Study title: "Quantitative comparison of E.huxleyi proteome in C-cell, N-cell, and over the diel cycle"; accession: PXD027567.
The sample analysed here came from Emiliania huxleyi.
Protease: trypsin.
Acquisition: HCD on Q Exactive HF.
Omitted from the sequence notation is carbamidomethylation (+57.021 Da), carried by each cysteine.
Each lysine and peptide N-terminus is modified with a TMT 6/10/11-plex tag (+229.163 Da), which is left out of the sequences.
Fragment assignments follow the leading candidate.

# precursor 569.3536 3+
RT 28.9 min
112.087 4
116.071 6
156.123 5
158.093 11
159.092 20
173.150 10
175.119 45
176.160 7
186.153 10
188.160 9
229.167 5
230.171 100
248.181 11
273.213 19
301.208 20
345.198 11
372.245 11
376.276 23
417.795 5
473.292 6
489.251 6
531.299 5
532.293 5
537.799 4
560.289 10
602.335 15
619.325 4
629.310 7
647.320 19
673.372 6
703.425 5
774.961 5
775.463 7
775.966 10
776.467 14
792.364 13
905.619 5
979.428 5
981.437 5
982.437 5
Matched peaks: whole tag at 230.171, a(1) at 273.213, b(1) at 301.208, b(2) at 372.245, y(1) at 376.276, y(3)^2 at 417.795, b(3) at 473.292, b(4) at 602.335, b(5) at 673.372, y(9)^2 at 703.425, y(4) at 905.619
Top candidate: AATEAQATKK (firm, 99%)
Modifications: only the fixed ones
Chemical formula: C66[13C]12H135N16[15N]3O22
Monoisotopic mass: 1705.0343 Da
Explained intensity: 44%
Bond coverage: 8 of 9
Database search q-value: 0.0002
Residues whose order the peaks leave open: T8-K9